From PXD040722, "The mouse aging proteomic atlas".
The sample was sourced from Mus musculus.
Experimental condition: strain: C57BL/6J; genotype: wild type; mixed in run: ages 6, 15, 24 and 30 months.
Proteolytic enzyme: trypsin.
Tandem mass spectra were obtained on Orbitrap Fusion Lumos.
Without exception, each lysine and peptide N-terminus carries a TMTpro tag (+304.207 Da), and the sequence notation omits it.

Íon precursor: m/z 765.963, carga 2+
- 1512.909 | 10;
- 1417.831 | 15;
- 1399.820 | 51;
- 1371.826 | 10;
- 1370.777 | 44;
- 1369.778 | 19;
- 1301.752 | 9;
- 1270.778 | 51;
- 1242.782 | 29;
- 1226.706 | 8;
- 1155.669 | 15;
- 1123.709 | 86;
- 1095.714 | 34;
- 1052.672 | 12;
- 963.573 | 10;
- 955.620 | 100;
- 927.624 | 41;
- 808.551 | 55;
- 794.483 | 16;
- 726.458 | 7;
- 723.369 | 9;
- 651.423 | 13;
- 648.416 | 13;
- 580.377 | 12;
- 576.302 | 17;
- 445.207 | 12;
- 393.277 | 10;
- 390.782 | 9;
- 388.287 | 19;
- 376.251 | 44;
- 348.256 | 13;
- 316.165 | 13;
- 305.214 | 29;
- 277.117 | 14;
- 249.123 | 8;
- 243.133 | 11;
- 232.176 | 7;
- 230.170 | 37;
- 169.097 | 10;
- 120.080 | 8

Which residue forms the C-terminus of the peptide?
Leucine or isoleucine, symbol L/I.

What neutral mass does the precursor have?
(m/z − 1.00728) × 2 = 1529.911 Da.

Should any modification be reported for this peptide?
No.

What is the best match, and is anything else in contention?
AKFPAFEL
Match probability: 99%

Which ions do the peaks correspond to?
{"576.302": "y5", "723.369": "y6", "1155.669": "y7", "376.251": "b1", "808.551": "b2", "955.620": "b3", "1052.672": "b4", "1123.709": "b5", "1270.778": "b6", "1399.820": "b7", "243.133": "y2-H2O", "348.256": "a1", "927.624": "a3", "1095.714": "a5", "1242.782": "a6", "1371.826": "a7", "169.097": "internal PA", "249.123": "internal FE-CO", "277.117": "internal FE", "316.165": "internal FPA", "445.207": "internal PAFE", "580.377": "internal KF", "120.080": "imm. F", "305.214": "cleaved tag"}